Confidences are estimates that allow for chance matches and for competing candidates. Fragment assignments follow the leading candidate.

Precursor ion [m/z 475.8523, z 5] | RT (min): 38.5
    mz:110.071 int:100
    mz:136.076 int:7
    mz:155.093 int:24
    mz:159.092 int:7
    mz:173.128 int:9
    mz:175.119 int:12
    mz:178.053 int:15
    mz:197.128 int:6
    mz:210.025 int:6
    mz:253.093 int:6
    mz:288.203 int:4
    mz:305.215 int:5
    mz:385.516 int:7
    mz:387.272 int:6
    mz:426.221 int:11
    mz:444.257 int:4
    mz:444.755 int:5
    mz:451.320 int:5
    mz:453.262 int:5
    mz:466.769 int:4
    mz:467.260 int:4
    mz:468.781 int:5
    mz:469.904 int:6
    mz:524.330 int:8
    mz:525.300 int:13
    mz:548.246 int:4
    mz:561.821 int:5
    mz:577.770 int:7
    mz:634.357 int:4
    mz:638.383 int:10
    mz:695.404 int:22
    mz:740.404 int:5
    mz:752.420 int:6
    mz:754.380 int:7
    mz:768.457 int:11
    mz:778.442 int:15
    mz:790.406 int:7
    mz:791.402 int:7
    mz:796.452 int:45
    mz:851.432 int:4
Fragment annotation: imm(H) at 110.071, imm(W) at 159.092, y1 at 175.119, b2 at 253.093, tag ion at 305.215, b7^3+ at 385.516, y5^2+ at 468.781, y6^2+ at 561.821, b7^2+ at 577.770
Assignment: HDK(+304.21)HC(+57.02)GDVWNTNK(+304.21)R (65%)
Observed mass: 2374.225 Da

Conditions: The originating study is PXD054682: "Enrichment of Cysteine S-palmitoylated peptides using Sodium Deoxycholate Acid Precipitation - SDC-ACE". The study's record names Acyrthosiphon pisum and Mus musculus. The sample: material: tissue membrane protein fraction (pooled TMT mix of six tissues); tmt channels: kidney, heart, brain, liver, brown adipose tissue, white adipose tissue (2 replicates each), tissue mixture; extract: SDC-ACE enriched de-palmitoylated peptides; method: TMTpro labelling, high pH RP fractionation, Orbitrap Exploris 480, HCD; fraction: high pH fraction 04. Enzymatic digestion was performed using trypsin. Frag. method: HCD.